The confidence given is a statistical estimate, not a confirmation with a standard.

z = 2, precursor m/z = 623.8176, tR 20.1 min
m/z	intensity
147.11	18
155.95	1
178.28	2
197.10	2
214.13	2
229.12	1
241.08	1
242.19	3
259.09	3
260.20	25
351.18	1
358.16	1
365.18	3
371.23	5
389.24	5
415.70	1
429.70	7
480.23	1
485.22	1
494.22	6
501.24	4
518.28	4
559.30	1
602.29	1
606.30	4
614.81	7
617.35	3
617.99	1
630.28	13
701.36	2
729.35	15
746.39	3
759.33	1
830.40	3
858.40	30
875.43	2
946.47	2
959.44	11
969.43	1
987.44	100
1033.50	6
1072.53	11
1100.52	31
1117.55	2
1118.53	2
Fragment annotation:
ion	m/z
y1	147.11
b2-17	197.10
b2	214.13
int. EV	229.12
int. EE-18	241.08
y2-18	242.19
int. EE	259.09
y2	260.20
int. EEV	358.16
b7^2+	365.18
y3-18	371.23
y3	389.24
b8^2+	429.70
b9-18^2+	485.22
b9^2+	494.22
b5	501.24
y4	518.28
a6	602.29
p-18^2+	614.81
y5	617.35
b6	630.28
a7	701.36
b7	729.35
y6	746.39
a8	830.40
b8	858.40
y7	875.43
y8	946.47
a9	959.44
b9-18	969.43
b9	987.44
y9	1033.50
a10	1072.53
b10	1100.52
Possible identities:
- GRSAEEVEEIK (0.99)
Modifications: none
Elemental formula: C51H87N15O21
Calculated monoisotopic mass: 1245.6201 Da
Error: +0.4 ppm
Observed mass: 1245.621 Da
Residues whose order the peaks leave open: G1-R2

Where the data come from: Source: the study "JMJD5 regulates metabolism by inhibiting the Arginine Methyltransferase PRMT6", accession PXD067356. The study covers Homo sapiens and Mus musculus. Protein digestion was performed with trypsin. MS instrument: Orbitrap Fusion Lumos | fragmentation: HCD.